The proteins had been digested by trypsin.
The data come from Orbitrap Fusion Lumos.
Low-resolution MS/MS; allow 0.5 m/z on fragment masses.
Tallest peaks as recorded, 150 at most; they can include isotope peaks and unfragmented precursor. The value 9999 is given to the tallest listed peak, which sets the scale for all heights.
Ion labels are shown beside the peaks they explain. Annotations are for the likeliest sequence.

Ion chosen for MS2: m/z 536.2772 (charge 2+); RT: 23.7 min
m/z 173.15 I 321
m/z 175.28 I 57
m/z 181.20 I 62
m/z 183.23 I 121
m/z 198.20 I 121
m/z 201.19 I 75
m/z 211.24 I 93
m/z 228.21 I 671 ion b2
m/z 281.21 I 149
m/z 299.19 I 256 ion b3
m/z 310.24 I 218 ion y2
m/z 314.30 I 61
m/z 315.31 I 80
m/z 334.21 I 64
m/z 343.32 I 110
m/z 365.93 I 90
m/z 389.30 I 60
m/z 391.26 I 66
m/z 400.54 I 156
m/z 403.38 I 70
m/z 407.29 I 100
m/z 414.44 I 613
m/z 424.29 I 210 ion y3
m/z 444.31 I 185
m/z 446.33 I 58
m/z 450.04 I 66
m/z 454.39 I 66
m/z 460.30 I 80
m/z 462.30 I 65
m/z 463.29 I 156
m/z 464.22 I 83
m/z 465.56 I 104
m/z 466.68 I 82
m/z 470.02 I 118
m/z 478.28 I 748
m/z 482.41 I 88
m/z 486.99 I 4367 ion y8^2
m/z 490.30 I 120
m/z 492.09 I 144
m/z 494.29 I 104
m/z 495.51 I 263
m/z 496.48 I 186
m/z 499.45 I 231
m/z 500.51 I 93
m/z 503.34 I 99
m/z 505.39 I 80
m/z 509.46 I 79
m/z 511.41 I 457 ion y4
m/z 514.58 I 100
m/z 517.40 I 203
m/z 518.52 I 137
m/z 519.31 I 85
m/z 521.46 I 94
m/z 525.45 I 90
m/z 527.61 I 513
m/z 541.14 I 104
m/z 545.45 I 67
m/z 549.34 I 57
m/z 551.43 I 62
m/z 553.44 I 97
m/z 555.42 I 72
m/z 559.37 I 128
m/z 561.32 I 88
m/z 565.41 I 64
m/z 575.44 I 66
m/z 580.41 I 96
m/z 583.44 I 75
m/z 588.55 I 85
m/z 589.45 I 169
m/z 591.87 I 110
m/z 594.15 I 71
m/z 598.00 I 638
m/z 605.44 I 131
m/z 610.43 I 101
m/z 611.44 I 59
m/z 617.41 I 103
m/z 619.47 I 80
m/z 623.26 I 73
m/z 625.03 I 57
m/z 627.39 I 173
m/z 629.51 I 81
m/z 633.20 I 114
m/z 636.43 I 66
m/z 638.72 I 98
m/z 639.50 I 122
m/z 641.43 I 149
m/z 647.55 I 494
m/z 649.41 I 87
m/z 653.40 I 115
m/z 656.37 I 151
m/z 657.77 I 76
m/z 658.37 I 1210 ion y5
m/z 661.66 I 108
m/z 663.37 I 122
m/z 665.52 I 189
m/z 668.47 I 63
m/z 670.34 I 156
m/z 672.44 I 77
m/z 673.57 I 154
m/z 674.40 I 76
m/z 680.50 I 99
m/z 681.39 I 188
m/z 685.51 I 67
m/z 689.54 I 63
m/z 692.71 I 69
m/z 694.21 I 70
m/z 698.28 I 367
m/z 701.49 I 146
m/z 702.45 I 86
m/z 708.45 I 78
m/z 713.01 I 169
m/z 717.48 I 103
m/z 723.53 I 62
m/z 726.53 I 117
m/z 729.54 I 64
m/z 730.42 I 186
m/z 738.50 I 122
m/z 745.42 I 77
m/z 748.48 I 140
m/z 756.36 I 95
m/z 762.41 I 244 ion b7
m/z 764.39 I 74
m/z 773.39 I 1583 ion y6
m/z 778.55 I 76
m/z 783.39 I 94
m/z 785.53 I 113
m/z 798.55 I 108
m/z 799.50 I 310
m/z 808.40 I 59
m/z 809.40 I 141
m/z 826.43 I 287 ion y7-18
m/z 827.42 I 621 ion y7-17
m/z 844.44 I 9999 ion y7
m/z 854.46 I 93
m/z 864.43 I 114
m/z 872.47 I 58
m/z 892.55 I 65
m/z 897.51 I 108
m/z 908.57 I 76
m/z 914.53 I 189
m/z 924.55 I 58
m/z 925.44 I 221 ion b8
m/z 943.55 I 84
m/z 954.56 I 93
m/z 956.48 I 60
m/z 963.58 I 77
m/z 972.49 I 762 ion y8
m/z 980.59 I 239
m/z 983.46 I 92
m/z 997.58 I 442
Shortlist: {"VKADFSNYK": "99%"}
Modifications: none
Chemical formula: C49H74N12O15
Theoretical neutral mass: 1070.5397 Da
Mass error: +0.2 ppm
Bonds covered: 8 of 8
Measured neutral mass: 1070.540 Da
Residues the ladder does not order: none